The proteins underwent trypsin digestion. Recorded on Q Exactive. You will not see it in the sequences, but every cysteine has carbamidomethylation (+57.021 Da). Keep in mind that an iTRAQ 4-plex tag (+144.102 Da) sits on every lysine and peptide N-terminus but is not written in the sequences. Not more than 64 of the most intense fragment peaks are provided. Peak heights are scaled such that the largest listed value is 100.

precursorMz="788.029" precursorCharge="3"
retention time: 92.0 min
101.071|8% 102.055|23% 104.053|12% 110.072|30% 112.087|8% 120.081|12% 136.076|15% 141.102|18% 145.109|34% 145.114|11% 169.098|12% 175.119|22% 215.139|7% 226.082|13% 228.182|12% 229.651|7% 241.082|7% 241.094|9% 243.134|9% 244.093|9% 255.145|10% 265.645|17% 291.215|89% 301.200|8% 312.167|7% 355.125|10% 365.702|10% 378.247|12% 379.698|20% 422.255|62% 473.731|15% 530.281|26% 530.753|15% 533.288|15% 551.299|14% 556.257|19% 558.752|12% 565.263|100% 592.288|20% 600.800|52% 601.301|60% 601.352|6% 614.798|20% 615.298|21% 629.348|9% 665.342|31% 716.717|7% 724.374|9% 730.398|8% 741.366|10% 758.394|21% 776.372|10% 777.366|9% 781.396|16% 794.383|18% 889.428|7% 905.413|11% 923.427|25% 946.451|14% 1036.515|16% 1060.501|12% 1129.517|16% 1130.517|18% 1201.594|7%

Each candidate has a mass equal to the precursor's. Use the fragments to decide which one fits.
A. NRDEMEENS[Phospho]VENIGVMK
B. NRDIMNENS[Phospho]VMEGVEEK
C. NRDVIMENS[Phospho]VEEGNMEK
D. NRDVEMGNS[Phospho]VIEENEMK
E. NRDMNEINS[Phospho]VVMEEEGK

D fits best. Tally of matched b and y ions: 5 for A, 3 for B, 6 for C, 17 for D and 3 for E.

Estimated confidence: very strong
Peak labels: 102.055 is Imm-E, 104.053 is Imm-M, 112.087 is Imm-R-NH3, 145.109 is intact tag, 215.139 is internal-IE-CO, 226.082 is internal-EN-H2O, 243.134 is internal-IE, 244.093 is internal-EN, 265.645 is b3²⁺, 291.215 is y1, 379.698 is b5²⁺, 422.255 is y2, 473.731 is b7²⁺, 530.281 is b3, 530.753 is b8²⁺, 533.288 is y3-H2O, 551.299 is y3, 565.263 is b9-H3PO4²⁺, 601.352 is a4, 614.798 is b10-H3PO4²⁺, 615.298 is b10-H3PO4²⁺ M+1, 629.348 is b4, 665.342 is y4, 730.398 is a5, 741.366 is b5-NH3, 758.394 is b5, 776.372 is y5-H2O, 777.366 is y5-NH3, 794.383 is y5, 889.428 is b6, 905.413 is y6-H2O, 923.427 is y6, 946.451 is b7, 1036.515 is y7, 1060.501 is b8, 1129.517 is b9-H3PO4, 1130.517 is b9-H3PO4 M+1